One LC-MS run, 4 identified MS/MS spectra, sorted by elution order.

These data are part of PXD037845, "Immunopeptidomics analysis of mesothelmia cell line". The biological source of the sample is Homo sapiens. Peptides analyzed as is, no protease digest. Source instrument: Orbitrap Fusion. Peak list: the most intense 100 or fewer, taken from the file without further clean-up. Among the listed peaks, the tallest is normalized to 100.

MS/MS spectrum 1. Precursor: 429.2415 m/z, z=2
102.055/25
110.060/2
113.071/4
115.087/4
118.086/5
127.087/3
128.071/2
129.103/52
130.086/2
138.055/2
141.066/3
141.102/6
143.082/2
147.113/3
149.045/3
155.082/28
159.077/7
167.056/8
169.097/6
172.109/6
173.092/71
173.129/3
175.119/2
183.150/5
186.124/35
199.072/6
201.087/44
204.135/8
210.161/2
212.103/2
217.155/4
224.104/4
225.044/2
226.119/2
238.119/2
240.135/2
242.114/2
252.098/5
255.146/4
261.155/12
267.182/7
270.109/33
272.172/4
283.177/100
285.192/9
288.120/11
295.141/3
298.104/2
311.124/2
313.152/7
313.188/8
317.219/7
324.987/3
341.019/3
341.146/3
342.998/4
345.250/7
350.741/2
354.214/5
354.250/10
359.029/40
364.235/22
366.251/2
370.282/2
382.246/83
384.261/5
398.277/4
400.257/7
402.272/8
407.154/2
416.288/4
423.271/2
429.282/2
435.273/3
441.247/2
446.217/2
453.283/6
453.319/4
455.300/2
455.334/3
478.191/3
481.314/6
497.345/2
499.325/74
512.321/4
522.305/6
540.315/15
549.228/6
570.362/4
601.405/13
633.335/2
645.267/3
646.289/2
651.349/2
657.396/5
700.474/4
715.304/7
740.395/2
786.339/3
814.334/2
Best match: AESAPGKVV, probability 99%
Calculated monoisotopic mass: 856.4654 Da; Intensity explained: 51%
Peaks accounted for: 118.086: y1; 217.155: y2; 345.250: y3; 402.272: y4; 499.325: y5; 570.362: y6; 657.396: y7; 201.087: b2; 288.120: b3; 740.395: b8; 384.261: y4-H2O; 270.109: b3-H2O; 341.146: b4-H2O; 173.092: a2; 226.119: internal APG; 283.177: internal PGK; 285.192: internal GKV; 313.152: internal SAPG; 354.214: internal APGK; 382.246: internal PGKV; 102.055: immonium E

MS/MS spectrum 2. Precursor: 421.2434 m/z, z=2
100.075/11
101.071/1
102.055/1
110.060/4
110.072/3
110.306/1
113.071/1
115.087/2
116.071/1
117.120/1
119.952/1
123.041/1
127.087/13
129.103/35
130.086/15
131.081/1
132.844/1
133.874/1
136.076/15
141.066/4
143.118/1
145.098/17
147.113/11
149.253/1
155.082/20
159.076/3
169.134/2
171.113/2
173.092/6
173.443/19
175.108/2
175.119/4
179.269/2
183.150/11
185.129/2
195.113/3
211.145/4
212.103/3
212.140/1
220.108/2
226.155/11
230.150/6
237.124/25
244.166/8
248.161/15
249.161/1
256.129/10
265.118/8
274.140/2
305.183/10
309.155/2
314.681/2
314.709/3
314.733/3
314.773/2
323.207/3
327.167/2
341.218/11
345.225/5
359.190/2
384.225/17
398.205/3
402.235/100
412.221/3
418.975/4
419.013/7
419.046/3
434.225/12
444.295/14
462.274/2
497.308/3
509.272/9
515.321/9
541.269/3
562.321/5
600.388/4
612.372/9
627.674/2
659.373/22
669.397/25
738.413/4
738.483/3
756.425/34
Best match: ATGPLPGTK, probability 99%
Calculated monoisotopic mass: 840.4705 Da; Intensity explained: 52%
Peaks accounted for: 147.113: y1; 248.161: y2; 305.183: y3; 402.235: y4; 515.321: y5; 612.372: y6; 669.397: y7; 173.092: b2; 327.167: b4; 129.103: y1-H2O; 130.086: y1-NH3; 230.150: y2-H2O; 384.225: y4-H2O; 497.308: y5-H2O; 249.161: y5-H2O 2+; 155.082: b2-H2O; 212.103: b3-H2O; 309.155: b4-H2O; 145.098: a2; 131.081: internal TG-CO; 141.066: internal TG-H2O; 159.076: internal TG; 183.150: internal PL-CO; 211.145: internal PL; 256.129: internal TGP

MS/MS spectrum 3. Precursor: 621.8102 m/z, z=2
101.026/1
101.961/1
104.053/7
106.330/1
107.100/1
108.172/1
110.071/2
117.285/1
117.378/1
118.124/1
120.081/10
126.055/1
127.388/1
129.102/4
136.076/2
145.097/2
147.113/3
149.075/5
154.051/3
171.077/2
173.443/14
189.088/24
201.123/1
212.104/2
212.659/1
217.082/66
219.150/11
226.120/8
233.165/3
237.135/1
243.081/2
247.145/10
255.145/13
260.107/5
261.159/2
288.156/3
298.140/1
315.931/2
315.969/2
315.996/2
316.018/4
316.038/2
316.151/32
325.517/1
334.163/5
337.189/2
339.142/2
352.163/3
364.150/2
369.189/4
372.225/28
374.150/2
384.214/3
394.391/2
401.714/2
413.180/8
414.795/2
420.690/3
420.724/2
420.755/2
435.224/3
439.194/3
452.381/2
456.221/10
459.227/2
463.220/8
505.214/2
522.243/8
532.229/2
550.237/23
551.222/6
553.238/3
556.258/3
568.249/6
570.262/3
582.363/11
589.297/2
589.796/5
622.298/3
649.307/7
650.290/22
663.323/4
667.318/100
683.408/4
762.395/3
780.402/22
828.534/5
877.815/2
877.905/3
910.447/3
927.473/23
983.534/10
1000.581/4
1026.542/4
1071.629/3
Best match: SEVFLPNSNHV, probability 99%
Calculated monoisotopic mass: 1241.6041 Da; Intensity explained: 67%
Peaks accounted for: 255.145: y2; 369.189: y3; 456.221: y4; 570.262: y5; 667.318: y6; 334.163: y6 2+; 780.402: y7; 927.473: y8; 1026.542: y9; 217.082: b2; 316.151: b3; 463.220: b4; 237.135: y2-H2O; 352.163: y3-NH3; 439.194: y4-NH3; 553.238: y5-NH3; 649.307: y6-H2O; 650.290: y6-NH3; 762.395: y7-H2O; 910.447: y8-NH3; 298.140: b3-H2O; 189.088: a2; 288.156: a3; 435.224: a4; 212.104: internal PN; 219.150: internal VF-CO; 233.165: internal FL-CO; 247.145: internal VF; 261.159: internal FL; 339.142: internal SNH; 413.180: internal PNSN; 550.237: internal PNSNH; 110.071: immonium H; 120.081: immonium F

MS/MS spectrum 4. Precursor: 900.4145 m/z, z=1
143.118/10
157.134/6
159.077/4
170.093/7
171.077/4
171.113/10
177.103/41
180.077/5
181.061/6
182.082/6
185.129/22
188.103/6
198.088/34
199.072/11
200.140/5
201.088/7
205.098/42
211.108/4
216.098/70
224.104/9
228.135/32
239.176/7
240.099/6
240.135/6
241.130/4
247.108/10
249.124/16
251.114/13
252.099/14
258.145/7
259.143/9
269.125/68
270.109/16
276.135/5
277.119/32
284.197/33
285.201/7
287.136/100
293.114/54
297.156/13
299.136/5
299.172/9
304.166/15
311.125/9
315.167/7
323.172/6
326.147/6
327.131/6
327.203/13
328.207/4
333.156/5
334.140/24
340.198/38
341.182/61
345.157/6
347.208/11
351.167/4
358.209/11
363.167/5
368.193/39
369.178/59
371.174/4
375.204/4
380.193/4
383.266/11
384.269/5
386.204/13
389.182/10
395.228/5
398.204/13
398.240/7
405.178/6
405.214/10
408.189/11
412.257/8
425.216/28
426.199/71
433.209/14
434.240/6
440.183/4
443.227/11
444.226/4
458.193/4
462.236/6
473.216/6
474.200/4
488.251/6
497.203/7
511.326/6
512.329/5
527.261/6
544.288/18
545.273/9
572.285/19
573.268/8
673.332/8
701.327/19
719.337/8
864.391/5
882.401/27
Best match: QSAVGFEY, probability 99%
Calculated monoisotopic mass: 899.4025 Da; Intensity explained: 45%
Peaks accounted for: 182.082: y1; 311.125: y2; 458.193: y3; 216.098: b2; 287.136: b3; 386.204: b4; 443.227: b5; 719.337: b7; 293.114: y2-H2O; 440.183: y3-H2O; 497.203: y4-H2O; 368.193: b4-H2O; 369.178: b4-NH3; 425.216: b5-H2O; 426.199: b5-NH3; 572.285: b6-H2O; 573.268: b6-NH3; 701.327: b7-H2O; 188.103: a2; 259.143: a3; 358.209: a4; 882.401: parent-H2O; 228.135: internal AVG; 240.135: internal SAV-H2O; 258.145: internal SAV; 304.166: internal VGF; 315.167: internal SAVG; 334.140: internal GFE; 375.204: internal AVGF; 433.209: internal VGFE